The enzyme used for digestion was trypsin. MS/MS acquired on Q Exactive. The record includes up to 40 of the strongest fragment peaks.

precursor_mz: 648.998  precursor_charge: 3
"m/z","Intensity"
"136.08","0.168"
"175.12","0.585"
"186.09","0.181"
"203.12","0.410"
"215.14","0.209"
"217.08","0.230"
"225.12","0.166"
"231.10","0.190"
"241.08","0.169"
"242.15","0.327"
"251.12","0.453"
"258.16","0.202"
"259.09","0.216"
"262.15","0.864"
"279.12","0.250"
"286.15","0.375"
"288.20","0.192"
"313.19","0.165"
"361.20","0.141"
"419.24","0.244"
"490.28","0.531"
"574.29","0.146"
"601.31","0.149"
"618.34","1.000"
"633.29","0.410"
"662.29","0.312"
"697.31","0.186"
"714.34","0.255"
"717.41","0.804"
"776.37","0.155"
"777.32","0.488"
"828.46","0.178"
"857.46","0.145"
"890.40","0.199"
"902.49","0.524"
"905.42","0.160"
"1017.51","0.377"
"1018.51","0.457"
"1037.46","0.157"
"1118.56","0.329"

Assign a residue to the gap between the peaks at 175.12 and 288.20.
The gap equals 113.08 and corresponds to leucine or isoleucine (L/I), which has a residue mass of 113.08.

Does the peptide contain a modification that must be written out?
The answer is no.

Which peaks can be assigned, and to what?
y1 +R: 175.12
y2 +L: 288.20
y3 +M: 419.24
y4 +A: 490.28
y5 +Q: 618.34
y6 +V: 717.41
y8 +GQ: 902.49
y9 +D: 1017.51
y10 +T: 1118.56
b2 +IQ: 242.15
b3 +A: 313.19
b7: 714.34
y5-NH3: 601.31
b2-NH3: 225.12
b7-NH3: 697.31
int(AN): 186.09
int(LT): 215.14
int(SE): 217.08
y9 isotope: 1018.51

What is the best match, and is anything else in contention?
IQAANSELTDGQVQAMLR (high, 99%)

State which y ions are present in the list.
y1, y2, y3, y4, y5, y6, y8, y9 and y10.

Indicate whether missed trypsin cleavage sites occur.
Zero missed sites.

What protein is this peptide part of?
acetyl-CoA carboxylase (acaca, A0A8C4HG19), residues 2314 to 2331.

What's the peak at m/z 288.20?
Assignment for m/z 288.20: y2, i.e. the last 2 residues (LR), charge 1+.